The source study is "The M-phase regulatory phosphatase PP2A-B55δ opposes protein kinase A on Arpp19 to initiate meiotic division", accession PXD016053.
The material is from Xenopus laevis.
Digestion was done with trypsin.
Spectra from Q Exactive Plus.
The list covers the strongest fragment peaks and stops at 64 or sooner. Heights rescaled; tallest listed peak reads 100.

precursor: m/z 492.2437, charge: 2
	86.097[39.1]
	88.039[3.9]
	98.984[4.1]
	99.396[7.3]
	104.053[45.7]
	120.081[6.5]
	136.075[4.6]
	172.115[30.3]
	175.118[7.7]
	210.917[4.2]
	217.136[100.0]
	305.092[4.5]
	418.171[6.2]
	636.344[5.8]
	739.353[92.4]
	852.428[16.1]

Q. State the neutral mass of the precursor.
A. 982.473 Da. Working: subtract the proton mass 1.00728 from the m/z, then multiply by 2.

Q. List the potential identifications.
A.
1. MICSNIFR (98%)

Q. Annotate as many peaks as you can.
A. 217.136 (a2) | 739.353 (y6) | 104.053 (imm(M)) | 86.097 (imm(L/I)) | 852.428 (y7) | 175.118 (y1) | 120.081 (imm(F)) | 636.344 (y5) | 305.092 (internal CSN)

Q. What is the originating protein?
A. Serine/threonine protein phosphatase 2A regulatory subunit (ppp2r5b.L, Q6DFL3), residues 115 to 122; number of other genes with the same peptide: 1.

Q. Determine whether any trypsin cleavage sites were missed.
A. No.

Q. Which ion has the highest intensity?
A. mz=217.136; ion=a2; description=the first 2 residues (MI), charge 1+, minus CO

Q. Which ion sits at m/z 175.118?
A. Assignment for m/z 175.118: y1, i.e. the last residue (R), charge 1+.